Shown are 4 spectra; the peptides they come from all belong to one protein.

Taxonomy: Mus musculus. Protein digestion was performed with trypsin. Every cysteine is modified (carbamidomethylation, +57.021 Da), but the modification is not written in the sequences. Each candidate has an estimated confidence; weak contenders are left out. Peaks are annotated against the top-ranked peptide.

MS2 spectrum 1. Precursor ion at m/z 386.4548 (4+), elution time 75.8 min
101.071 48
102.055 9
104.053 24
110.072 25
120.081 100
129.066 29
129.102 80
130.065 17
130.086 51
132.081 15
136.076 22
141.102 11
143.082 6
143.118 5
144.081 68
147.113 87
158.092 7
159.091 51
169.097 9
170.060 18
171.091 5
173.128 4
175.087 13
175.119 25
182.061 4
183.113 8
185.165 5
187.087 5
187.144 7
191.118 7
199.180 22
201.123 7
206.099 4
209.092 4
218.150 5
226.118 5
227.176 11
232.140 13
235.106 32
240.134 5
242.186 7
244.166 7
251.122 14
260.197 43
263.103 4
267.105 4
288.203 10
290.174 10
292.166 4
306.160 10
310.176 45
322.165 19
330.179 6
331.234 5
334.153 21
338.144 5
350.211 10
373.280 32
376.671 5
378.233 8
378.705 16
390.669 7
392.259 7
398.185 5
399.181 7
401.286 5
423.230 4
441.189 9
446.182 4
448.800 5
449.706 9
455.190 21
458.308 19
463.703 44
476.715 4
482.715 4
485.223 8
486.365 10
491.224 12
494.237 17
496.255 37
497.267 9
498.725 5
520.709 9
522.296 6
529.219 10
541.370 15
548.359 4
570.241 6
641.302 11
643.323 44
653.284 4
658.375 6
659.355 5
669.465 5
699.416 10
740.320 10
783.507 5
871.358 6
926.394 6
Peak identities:
- y1, 147.113
- y2, 260.197
- y3, 373.280
- y3++, 187.144
- y4, 486.365
- b6++, 399.181
- b7, 926.394
- b7++, 463.703
- b8++, 529.219
- y1-H2O, 129.102
- y1-NH3, 130.086
- y2-H2O, 242.186
- b6-NH3++, 390.669
- b7-NH3++, 455.190
- b8-NH3++, 520.709
- imm E, 102.055
- imm M, 104.053
- imm H, 110.072
- imm W, 159.091
Proposed sequence: WSKEHEEMLLLK
Reliability: 99%
Probably mixed in: DFINKPILAK (3+), giving y2 218.150, b2 263.103, y3 331.234, y5 541.370, y6 669.465, y7 783.507

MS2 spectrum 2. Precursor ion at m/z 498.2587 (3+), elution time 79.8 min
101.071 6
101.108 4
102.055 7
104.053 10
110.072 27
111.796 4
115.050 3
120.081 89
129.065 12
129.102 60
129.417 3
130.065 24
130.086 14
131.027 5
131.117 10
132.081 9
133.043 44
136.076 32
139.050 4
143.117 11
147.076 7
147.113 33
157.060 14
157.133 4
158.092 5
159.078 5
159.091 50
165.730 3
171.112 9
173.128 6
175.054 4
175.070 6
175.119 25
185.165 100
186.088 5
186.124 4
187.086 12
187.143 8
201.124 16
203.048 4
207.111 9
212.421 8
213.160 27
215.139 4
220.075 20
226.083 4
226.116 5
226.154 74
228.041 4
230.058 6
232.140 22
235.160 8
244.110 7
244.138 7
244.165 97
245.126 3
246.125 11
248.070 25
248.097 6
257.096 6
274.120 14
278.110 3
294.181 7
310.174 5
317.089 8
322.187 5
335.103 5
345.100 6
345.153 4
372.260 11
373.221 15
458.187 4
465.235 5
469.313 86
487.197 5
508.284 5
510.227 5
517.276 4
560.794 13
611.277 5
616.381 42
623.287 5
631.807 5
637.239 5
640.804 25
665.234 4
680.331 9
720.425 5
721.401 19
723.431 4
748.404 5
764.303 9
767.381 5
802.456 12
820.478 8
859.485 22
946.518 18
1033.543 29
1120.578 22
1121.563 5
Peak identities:
- y1, 147.113
- y2, 244.165
- y3, 372.260
- y4, 469.313
- y4++, 235.160
- y5, 616.381
- y6, 802.456
- y7, 859.485
- y8, 946.518
- y9, 1033.543
- y9++, 517.276
- y10, 1120.578
- y10++, 560.794
- y11++, 640.804
- y12+++, 465.235
- b2, 213.160
- y1-H2O, 129.102
- y1-NH3, 130.086
- y2-H2O, 226.154
- y11-H2O++, 631.807
- a2, 185.165
- internal SS-CO, 147.076
- internal SS-H2O, 157.060
- internal SS, 175.070
- internal CS-CO, 220.075
- internal CS-H2O, 230.058
- internal FP, 245.126
- internal LC-CO, 246.125
- internal CS, 248.070
- internal LC, 274.120
- internal CSS-H2O, 317.089
- internal CSS, 335.103
- internal FPK, 373.221
- imm K, 101.108
- imm F, 120.081
- imm C(cam), 133.043
- imm W, 159.091
Proposed sequence: VLCSSSGWFPKPK
Reliability: 99%

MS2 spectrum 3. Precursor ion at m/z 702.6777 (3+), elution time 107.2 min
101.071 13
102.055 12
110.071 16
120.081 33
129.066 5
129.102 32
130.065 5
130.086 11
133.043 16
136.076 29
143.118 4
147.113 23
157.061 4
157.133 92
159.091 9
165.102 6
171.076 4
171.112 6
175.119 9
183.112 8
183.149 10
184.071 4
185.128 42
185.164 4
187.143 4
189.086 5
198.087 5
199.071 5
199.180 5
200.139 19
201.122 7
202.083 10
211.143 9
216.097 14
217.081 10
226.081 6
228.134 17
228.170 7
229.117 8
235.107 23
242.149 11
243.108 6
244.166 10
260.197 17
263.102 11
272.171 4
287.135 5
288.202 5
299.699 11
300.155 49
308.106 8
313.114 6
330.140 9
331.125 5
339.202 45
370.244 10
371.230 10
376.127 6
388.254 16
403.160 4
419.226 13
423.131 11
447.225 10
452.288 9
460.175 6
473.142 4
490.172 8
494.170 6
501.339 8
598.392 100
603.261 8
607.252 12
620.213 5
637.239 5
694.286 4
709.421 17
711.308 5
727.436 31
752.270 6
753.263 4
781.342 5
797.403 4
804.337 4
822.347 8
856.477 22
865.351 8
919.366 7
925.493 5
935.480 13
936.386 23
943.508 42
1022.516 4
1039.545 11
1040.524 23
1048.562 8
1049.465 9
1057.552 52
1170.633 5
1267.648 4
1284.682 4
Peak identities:
- y1, 147.113
- y2, 260.197
- y3, 388.254
- y4, 501.339
- y5, 598.392
- y5++, 299.699
- y6, 727.436
- y7, 856.477
- y8, 943.508
- y9, 1057.552
- y10, 1170.633
- y11, 1284.682
- b2, 185.128
- b3, 300.155
- b4, 447.225
- b5, 607.252
- b6, 694.286
- b7, 822.347
- b8, 936.386
- b9, 1049.465
- y1-H2O, 129.102
- y1-NH3, 130.086
- y3-H2O, 370.244
- y3-NH3, 371.230
- y6-H2O, 709.421
- y8-H2O, 925.493
- y9-H2O, 1039.545
- y9-NH3, 1040.524
- y11-NH3, 1267.648
- b7-H2O, 804.337
- b8-NH3, 919.366
- a2, 157.133
- a4, 419.226
- internal PL-CO, 183.149
- internal NS-H2O, 184.071
- internal SE-CO, 189.086
- internal SQ-H2O, 198.087
- internal SE-H2O, 199.071
- internal NI-CO, 200.139
- internal LD-CO, 201.122
- internal NS, 202.083
- internal PL, 211.143
- internal SQ, 216.097
- internal SE, 217.081
- internal NI, 228.134
- internal LD, 229.117
- internal DF-CO, 235.107
- internal LQ, 242.149
- internal QN, 243.108
- internal DF, 263.102
- internal FC, 308.106
- internal NSE-H2O, 313.114
- internal SQN, 330.140
- internal NSE, 331.125
- internal PLQ, 339.202
- internal CSQ, 376.127
- internal DFC, 423.131
- internal PLQL, 452.288
- internal CSQN, 490.172
- imm Q, 101.071
- imm E, 102.055
- imm F, 120.081
- imm C(cam), 133.043
Proposed sequence: ALDFCSQNINSEEPLQLK
Reliability: 99%

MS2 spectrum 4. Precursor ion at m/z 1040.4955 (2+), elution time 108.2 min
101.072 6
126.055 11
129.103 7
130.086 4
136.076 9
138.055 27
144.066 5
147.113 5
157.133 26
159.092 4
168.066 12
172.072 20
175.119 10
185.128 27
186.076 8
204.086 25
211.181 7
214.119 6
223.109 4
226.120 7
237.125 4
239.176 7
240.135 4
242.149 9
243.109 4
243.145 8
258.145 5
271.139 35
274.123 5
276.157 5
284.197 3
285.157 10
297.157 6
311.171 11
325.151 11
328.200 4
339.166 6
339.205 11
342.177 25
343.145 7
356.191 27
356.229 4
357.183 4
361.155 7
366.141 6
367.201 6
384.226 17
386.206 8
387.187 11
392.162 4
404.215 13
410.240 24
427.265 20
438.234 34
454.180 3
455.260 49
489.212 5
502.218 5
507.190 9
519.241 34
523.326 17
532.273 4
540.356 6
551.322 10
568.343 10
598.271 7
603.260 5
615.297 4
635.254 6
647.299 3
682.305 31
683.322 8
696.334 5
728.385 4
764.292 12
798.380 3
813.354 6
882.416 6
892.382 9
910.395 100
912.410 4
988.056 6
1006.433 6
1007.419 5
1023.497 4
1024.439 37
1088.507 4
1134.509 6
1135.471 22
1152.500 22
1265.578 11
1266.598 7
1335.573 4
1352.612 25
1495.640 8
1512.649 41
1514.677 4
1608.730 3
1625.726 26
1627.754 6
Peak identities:
- y1, 147.113
- y2, 276.157
- y3, 404.215
- y4, 519.241
- y5, 682.305
- y6, 813.354
- y7, 910.395
- y8, 1024.439
- y9, 1152.500
- y10, 1265.578
- y11, 1352.612
- y12, 1512.649
- y13, 1625.726
- b2, 185.128
- b3, 242.149
- b4, 356.191
- b5, 455.260
- b6, 568.343
- b7, 728.385
- y1-H2O, 129.103
- y1-NH3, 130.086
- y2-H2O, 258.145
- y3-H2O, 386.206
- y3-NH3, 387.187
- y4-NH3, 502.218
- y7-H2O, 892.382
- y8-H2O, 1006.433
- y8-NH3, 1007.419
- y9-NH3, 1135.471
- y11-NH3, 1335.573
- y12-NH3, 1495.640
- b4-NH3, 339.166
- b5-NH3, 438.234
- b6-NH3, 551.322
- b8-NH3, 798.380
- a2, 157.133
- a4, 328.200
- a5, 427.265
- internal GN, 172.072
- internal NV, 214.119
- internal QN, 243.109
- internal GNV, 271.139
- internal IC, 274.123
- internal IGN, 285.157
- internal NPM, 343.145
- internal ICS, 361.155
- internal IGNV, 384.226
- internal PMY, 392.162
- internal CSIQ, 489.212
- internal PMYD, 507.190
- internal PMYDQE, 764.292
- imm Q, 101.072
- imm Y, 136.076
Proposed sequence: AIGNVICSIQNPMYDQEK
Reliability: 99%

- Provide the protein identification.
  Butyrophilin-like protein 1 (Btnl1, Q7TST0).

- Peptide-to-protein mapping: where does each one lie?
  VLCSSSGWFPKPK (165-177), AIGNVICSIQNPMYDQEK (215-232), WSKEHEEMLLLK (285-296), ALDFCSQNINSEEPLQLK (435-452).

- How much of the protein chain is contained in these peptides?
  Covered residues: 61/509 (12%).